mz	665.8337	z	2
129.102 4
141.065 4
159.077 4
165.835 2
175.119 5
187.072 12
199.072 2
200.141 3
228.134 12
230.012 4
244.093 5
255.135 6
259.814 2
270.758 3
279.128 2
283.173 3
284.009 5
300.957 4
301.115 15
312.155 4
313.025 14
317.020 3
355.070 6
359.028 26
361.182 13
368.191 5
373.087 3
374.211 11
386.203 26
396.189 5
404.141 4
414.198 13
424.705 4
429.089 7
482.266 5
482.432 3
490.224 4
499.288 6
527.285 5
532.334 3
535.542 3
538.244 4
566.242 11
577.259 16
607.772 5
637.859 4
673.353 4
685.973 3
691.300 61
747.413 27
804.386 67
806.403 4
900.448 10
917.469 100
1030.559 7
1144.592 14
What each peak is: 175.119 (y1); 361.182 (y3); 490.224 (y4); 577.259 (y5); 691.300 (y6); 804.386 (y7); 917.469 (y8); 1030.559 (y9); 1144.592 (y11); 187.072 (b2); 244.093 (b3); 301.115 (b4); 414.198 (b5); 527.285 (b6); 900.448 (y8-NH3); 396.189 (b5-H2O); 159.077 (a2); 386.203 (a5); 499.288 (a6); 200.141 (internal IN-CO); 228.134 (internal IN)
Interpretation: GEGGILINSQ(deam)GER (confidence 0.99)
Modified residues: deamidation on Q10
Chemical formula: C54H91N17O22
Calculated mass: 1329.6525 Da
Precursor mass error: +0.3 ppm
Taxon: Homo sapiens
Measured neutral mass: 1329.653 Da
Residues whose order the peaks leave open: G1-E2, G11-E12

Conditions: In terms of species, the sample is from Homo sapiens. The protein sample was treated with trypsin for digestion. Fragmentation method: HCD.